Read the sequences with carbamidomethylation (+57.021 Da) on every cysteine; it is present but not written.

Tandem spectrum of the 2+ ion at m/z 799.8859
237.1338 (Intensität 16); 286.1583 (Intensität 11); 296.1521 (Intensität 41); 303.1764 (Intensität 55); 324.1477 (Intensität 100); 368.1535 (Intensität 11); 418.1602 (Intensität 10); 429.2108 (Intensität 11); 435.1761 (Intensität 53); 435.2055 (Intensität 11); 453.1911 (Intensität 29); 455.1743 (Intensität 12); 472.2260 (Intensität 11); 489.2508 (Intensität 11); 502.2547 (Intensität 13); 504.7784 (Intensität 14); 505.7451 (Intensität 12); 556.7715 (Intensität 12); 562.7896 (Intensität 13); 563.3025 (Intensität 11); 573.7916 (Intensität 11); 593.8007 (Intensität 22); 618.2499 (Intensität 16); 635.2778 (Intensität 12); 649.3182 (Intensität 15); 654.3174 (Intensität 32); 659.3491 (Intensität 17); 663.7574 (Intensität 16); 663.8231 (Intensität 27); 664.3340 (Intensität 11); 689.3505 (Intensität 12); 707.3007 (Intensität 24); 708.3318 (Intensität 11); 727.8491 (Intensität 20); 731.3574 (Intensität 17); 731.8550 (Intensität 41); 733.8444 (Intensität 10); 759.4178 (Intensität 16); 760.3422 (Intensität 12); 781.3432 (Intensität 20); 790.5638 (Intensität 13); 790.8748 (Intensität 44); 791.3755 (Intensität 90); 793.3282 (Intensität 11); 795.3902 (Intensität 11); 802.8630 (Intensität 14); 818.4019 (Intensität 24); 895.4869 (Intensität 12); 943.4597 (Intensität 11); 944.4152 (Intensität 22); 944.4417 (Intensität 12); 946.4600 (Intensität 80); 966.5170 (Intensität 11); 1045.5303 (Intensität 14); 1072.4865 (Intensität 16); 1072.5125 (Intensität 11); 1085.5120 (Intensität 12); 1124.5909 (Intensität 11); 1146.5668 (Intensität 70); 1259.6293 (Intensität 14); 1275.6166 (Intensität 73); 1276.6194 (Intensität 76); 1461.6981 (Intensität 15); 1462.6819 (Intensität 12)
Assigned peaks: {"a2": 296.1521, "b2": 324.1477, "b3-H2O": 435.1761, "b3": 453.1911, "y10(2+)": 573.7916, "y6": 689.3505, "y12(2+)": 731.3574, "precursor-H2O(2+)": 790.8748, "precursor-NH3(2+)": 791.3755, "y7": 818.4019, "y8": 946.4600, "y9": 1045.5303, "y10": 1146.5668, "y11": 1275.6166, "y11 isotope": 1276.6194, "y12": 1461.6981}
Matches: {"HWETVQENATVER": "99%"}
Mass error: +5.5 ppm; Cleavages seen: 7 of 12; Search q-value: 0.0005; Observed mass: 1597.757 Da; Residues the ladder does not order: N8-R13

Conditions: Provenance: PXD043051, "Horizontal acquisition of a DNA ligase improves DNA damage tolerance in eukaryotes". The sample was prepared from Adineta vaga. Sample conditions: material: whole animal soluble protein extract. The proteins had been digested by trypsin. For these measurements the instrument was timsTOF Pro.